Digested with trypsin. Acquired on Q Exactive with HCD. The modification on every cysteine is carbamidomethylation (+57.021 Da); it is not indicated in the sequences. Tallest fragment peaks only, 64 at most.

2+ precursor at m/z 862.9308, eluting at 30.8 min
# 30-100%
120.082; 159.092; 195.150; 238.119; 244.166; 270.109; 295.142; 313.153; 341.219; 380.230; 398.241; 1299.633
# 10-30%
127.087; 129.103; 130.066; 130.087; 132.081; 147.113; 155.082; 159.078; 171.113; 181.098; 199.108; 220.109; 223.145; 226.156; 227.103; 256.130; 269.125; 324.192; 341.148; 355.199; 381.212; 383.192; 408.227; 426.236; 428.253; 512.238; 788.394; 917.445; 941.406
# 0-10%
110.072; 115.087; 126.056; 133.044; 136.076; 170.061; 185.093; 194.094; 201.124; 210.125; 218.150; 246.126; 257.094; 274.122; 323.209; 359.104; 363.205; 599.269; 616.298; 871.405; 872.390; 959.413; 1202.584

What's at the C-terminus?
It is lysine (K).

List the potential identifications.
GPTGIPGDIESCLSPPK (99%)

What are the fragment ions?
398.24 a5 | 341.22 y3 | 244.17 y2 | 1299.63 y12 | 270.11 PGD internal | 295.14 b4-H2O | 313.15 b4 | 238.12 b3-H2O | 155.08 b2 | 256.13 b3 | 129.10 y1-H2O | 127.09 a2 | 408.23 b5-H2O | 324.19 y3-NH3 | 147.11 y1 | 426.24 b5 | 512.24 PGDIE internal | 199.11 PT internal | 130.09 y1-NH3 | 383.19 IPGD internal | 226.16 y2-H2O | 159.08 TG internal | 171.11 GI internal | 917.45 y8 | 428.25 y4 | 181.10 PT-H2O internal | 788.39 y7 | 246.13 CL-CO internal | 274.12 CL internal | 323.21 y3-H2O | 201.12 LS internal | 185.09 SP internal | 599.27 PGDIES internal | 133.04 imm C(cam) | 1202.58 y11

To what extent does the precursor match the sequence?
Calc. m/z 862.9298, error +1.1 ppm.

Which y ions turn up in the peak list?
y1, y2, y3, y4, y7, y8, y11 and y12.

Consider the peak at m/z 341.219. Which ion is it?
At m/z 341.219 the ion is y3, which denotes the last 3 residues (PPK), charge 1+.

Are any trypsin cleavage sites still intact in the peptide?
No missed sites.